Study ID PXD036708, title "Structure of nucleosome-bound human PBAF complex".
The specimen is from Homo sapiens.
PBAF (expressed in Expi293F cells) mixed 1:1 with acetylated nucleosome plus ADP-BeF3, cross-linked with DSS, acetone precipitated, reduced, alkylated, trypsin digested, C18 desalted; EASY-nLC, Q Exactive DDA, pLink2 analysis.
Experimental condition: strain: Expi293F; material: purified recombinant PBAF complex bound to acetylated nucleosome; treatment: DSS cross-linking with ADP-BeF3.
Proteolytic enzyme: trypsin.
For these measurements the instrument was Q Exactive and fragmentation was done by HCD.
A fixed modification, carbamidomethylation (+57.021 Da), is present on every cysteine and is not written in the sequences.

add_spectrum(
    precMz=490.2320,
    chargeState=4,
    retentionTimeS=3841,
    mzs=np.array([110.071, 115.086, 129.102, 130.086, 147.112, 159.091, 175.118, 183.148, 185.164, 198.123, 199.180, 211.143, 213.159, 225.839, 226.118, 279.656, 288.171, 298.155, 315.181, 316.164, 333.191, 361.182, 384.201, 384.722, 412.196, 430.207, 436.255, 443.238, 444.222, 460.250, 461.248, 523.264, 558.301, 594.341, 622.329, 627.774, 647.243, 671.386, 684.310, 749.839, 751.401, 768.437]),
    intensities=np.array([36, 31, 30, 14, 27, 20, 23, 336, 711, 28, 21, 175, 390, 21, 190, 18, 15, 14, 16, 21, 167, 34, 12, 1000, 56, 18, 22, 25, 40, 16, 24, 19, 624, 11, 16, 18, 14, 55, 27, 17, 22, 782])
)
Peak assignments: {"175.118": "y1+ +R", "361.182": "y3+ +AD", "460.250": "y4+ +V", "647.243": "b5+", "430.207": "b7++ +VL", "627.774": "b10++ +EHE", "684.310": "b11++ +L", "749.839": "b12++ +M", "110.071": "imm H"}
Sequence: DMRDEVLEHELMVADR
Assignment confidence: 90%
Elemental formula: C80H132N24O29S2
Precursor error: -2.3 ppm
Matched intensity: 4%
Backbone bonds with an ion: 7 of 15
Observed mass: 1956.899 Da